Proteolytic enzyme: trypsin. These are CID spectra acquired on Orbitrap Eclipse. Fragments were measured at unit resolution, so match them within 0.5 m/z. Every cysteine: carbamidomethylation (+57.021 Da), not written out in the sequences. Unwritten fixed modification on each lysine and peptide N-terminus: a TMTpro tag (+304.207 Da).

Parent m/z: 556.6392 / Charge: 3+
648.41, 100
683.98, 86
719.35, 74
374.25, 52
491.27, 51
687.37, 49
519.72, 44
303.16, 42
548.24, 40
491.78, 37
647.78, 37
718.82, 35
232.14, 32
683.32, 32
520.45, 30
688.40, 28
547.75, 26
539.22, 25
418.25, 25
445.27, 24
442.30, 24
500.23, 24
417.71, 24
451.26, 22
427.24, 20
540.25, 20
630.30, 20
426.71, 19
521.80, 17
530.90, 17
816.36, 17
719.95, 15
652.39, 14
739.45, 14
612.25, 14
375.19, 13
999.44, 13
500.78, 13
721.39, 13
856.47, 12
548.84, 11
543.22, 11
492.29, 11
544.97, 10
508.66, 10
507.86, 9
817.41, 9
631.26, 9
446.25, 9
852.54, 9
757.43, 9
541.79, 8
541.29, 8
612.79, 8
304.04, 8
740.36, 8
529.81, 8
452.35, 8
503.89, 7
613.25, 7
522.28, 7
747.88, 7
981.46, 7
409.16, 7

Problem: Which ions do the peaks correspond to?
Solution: y2 232.14 | y3 303.16 | y4 374.25 | y4 isotope 375.19 | y9 2+ 409.16 | y5-H2O 427.24 | y5 445.27 | y5 isotope 446.25 | y11 2+ 508.66 | b7 2+ 519.72 | b8 2+ 548.24 | b9 2+ 612.25 | y7 630.30 | y7 isotope 631.26 | b10 2+ 647.78 | b3 652.39 | b11 2+ 683.32 | y8 687.37 | y8 isotope 688.40 | b12 2+ 719.35 | b4-H2O 721.39 | b4 739.45 | b4 isotope 740.36 | b13 2+ 747.88 | y9 816.36 | y9 isotope 817.41 | b5 852.54 | b6 981.46

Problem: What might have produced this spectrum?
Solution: {"SIFSLEGGQAAAGR": "high"}

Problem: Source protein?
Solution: Putative LacI-family transcriptional regulatory protein (KY5_7917, A0A291QNA6), residues 207 to 220.

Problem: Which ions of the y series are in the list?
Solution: y2, y3, y4, y5, y7, y8, y9 and y11.

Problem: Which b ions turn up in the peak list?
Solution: b3, b4, b5, b6, b7, b8, b9, b10, b11, b12 and b13.